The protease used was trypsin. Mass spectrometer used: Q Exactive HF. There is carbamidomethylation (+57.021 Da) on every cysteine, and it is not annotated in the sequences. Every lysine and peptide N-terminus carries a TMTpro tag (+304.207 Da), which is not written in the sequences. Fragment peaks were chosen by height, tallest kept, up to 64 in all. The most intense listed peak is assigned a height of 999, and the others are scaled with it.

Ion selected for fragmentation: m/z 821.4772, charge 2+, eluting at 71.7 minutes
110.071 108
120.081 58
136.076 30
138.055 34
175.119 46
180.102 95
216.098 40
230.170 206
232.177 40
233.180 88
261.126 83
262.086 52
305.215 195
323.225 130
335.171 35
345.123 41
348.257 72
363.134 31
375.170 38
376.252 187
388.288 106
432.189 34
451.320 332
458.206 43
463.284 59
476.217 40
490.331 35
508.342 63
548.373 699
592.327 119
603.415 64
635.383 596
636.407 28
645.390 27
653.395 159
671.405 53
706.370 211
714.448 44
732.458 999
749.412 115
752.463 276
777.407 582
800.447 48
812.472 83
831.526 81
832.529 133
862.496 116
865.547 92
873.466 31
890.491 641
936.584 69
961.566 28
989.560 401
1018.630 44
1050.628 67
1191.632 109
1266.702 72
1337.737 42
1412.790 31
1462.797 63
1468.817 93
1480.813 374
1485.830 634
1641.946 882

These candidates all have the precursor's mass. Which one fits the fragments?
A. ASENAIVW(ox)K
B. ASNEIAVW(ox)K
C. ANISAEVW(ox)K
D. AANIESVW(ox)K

Option: A; peptide: ASENAIVW(ox)K.

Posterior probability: 90%
Annotated peaks: y1 (451.320); y2 (653.395); y3 (752.463); y4 (865.547); y5 (936.584); y6 (1050.628); y8 (1266.702); b1 (376.252); b2 (463.284); b3 (592.327); b4 (706.370); b5 (777.407); b6 (890.491); b7 (989.560); b8 (1191.632); y2-H2O (635.383); b6-NH3 (873.466); a1 (348.257); a5 (749.412); a6 (862.496); a7 (961.566); precursor-H2O++ (812.472); precursor (1641.946); cleaved tag (305.215)